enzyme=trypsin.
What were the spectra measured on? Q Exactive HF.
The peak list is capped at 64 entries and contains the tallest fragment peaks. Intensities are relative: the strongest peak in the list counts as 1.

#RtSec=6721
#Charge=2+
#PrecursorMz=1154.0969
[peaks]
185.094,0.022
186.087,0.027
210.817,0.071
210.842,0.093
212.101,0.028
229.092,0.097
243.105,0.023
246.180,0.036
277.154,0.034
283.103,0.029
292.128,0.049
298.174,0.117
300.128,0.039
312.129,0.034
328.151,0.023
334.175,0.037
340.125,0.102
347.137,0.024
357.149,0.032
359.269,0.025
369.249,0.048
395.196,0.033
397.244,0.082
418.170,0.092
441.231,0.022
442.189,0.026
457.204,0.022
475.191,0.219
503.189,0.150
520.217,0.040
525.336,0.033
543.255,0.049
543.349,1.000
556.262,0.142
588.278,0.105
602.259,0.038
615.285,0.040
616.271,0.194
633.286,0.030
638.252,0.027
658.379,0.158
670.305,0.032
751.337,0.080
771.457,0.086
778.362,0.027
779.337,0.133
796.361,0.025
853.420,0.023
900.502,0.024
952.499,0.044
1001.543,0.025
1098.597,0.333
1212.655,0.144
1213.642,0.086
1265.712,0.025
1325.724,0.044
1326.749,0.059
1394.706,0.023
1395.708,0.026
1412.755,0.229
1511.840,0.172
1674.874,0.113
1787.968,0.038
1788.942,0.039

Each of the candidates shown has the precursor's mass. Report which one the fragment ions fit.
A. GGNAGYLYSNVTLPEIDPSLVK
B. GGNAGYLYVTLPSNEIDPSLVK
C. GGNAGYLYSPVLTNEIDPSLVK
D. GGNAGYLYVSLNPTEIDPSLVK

Option: D; peptide: GGNAGYLYVSLNPTEIDPSLVK.

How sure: near certain
Marked peaks: [(246.180, "y2"), (359.269, "y3"), (543.349, "y5"), (658.379, "y6"), (771.457, "y7"), (900.502, "y8"), (1001.543, "y9"), (1098.597, "y10"), (1212.655, "y11"), (1325.724, "y12"), (1412.755, "y13"), (1511.840, "y14"), (1674.874, "y15"), (1787.968, "y16"), (229.092, "b3"), (300.128, "b4"), (357.149, "b5"), (520.217, "b6"), (633.286, "b7"), (796.361, "b8"), (525.336, "y5-H2O"), (1395.708, "y13-NH3"), (283.103, "b4-NH3"), (340.125, "b5-NH3"), (503.189, "b6-NH3"), (615.285, "b7-H2O"), (616.271, "b7-NH3"), (778.362, "b8-H2O"), (779.337, "b8-NH3"), (185.094, "internal PS"), (186.087, "internal NA"), (212.101, "internal NP"), (243.105, "internal GNA"), (277.154, "internal YL"), (292.128, "internal AGY"), (298.174, "internal PSL"), (328.151, "internal PTE"), (334.175, "internal GYL"), (397.244, "internal PSLV"), (441.231, "internal PTEI"), (442.189, "internal NPTE"), (556.262, "internal PTEID"), (1213.642, "y11 iso1"), (1326.749, "y12 iso1")]